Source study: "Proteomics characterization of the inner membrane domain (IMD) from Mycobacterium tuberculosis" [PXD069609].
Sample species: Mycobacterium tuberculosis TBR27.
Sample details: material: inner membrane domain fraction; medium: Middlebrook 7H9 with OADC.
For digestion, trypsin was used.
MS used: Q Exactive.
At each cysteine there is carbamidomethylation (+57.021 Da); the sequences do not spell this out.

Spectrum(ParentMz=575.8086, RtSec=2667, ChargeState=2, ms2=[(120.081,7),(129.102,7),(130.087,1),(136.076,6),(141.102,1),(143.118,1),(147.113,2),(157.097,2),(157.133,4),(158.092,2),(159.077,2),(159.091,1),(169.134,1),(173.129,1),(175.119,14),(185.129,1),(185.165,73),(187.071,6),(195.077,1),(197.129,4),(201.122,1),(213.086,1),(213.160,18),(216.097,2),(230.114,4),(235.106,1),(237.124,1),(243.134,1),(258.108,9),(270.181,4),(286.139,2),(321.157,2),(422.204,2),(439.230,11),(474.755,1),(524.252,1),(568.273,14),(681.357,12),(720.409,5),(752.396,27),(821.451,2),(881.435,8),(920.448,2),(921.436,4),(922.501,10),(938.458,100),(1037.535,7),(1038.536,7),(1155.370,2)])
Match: LVGEALETYR
Match confidence: 0.99
Elemental formula: C51H83N13O17
Calculated monoisotopic mass: 1149.6030 Da
Precursor mass error: -0.3 ppm
Explained intensity: 87%
Protein match: Transcription-repair-coupling factor (mfd, P9WMQ5)
Neutral mass: 1149.603 Da
Order not shown by the fragments: T8-Y9
Peak assignments:
int VG-CO 129.102
imm. Y 136.076
int VG 157.097
int AL-CO 157.133
y1-NH3+ 158.092
int GE-CO 159.077
y1+ 175.119
int AL 185.129
a2+ 185.165
int GE 187.071
b2+ 213.160
int LE 243.134
int GEA 258.108
b3+ 270.181
int VGE 286.139
y2-NH3+ 321.157
y3-NH3+ 422.204
y3+ 439.230
y4+ 568.273
y5+ 681.357
y6+ 752.396
y7+ 881.435
y8-H2O+ 920.448
y8-NH3+ 921.436
y8+ 938.458
y9+ 1037.535
y9+ 13C 1038.536